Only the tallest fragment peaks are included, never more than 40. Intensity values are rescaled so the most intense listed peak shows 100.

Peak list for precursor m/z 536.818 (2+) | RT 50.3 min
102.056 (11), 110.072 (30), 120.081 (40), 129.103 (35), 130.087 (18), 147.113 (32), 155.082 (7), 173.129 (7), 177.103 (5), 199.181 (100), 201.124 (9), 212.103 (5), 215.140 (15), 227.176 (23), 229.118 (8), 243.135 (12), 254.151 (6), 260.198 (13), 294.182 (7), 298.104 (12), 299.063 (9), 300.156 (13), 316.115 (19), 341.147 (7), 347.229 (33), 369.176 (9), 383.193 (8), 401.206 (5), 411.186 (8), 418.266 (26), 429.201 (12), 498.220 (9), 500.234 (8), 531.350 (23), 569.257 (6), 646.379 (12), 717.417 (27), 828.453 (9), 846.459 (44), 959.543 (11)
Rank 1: ILEADLASLK - 99%
Molecular formula: C48H85N11O16
Monoisotopic mass: 1071.6176 Da
Observed mass: 1071.621 Da
Interpreted peaks:
immonium E 102.056
y1-H2O 129.103
y1-NH3 130.087
y1 147.113
int. SL-CO 173.129
a2 199.181
int. SL 201.124
int. LE-CO 215.140
b2 227.176
int. DL 229.118
int. LE 243.135
y2 260.198
int. EAD-H2O 298.104
int. ADL 300.156
int. EAD 316.115
y3 347.229
y4 418.266
int. LEAD 429.201
y5 531.350
y6 646.379
y7 717.417
y8-H2O 828.453
y8 846.459
y9 959.543

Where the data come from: Experimental condition: material: cell pellet. enzyme=trypsin. The peptides were measured on Q Exactive.